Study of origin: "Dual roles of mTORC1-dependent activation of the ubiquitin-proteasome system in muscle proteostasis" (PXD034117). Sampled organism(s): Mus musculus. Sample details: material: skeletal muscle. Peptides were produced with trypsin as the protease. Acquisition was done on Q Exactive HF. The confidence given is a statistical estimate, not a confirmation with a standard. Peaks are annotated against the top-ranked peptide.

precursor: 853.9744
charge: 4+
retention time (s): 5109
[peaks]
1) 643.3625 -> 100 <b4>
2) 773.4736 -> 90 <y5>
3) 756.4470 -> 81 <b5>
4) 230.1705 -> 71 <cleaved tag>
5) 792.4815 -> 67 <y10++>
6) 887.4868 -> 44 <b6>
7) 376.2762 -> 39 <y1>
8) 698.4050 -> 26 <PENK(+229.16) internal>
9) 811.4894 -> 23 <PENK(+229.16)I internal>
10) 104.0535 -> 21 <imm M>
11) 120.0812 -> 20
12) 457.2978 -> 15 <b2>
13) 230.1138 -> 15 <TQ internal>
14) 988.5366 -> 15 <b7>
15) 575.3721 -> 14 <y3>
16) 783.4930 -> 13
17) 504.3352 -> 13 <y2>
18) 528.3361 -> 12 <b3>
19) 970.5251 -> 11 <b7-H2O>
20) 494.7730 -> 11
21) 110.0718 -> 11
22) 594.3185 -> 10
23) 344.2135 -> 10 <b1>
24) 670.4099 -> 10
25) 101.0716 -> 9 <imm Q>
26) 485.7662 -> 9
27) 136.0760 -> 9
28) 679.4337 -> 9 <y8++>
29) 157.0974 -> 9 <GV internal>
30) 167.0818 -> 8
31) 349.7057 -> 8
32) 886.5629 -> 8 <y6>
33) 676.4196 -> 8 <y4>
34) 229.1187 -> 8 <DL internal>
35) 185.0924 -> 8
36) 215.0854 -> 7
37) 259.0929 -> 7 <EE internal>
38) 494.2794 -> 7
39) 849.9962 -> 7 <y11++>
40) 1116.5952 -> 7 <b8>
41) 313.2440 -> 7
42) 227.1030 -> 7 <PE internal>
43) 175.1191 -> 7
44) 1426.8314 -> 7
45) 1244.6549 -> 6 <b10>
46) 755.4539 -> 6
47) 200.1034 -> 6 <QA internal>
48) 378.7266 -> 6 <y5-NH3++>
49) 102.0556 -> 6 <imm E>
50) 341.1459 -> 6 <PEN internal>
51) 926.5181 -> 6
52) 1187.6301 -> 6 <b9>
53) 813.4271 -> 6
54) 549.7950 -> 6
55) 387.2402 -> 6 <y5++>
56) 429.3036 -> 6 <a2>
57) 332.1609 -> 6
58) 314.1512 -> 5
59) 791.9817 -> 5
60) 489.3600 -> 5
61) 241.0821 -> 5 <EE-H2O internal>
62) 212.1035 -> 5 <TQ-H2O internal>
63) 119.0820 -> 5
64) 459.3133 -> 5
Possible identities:
- (+229.16)-NIADLMTQAGVEELDPENK(+229.16)IPTAQK(+229.16) - high, 99%
Theoretical neutral mass: 3411.8528 Da | Explained intensity: 80% | Backbone bonds with an ion: 19 of 24 | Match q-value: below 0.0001 | Protein: Heat shock factor-binding protein 1 (Hsbp1, Q9CQZ1) | Position in protein: 51-75 | Protein's organism: Mus musculus | Residues whose order the peaks leave open: V11-L14, P16-E17, N18-K19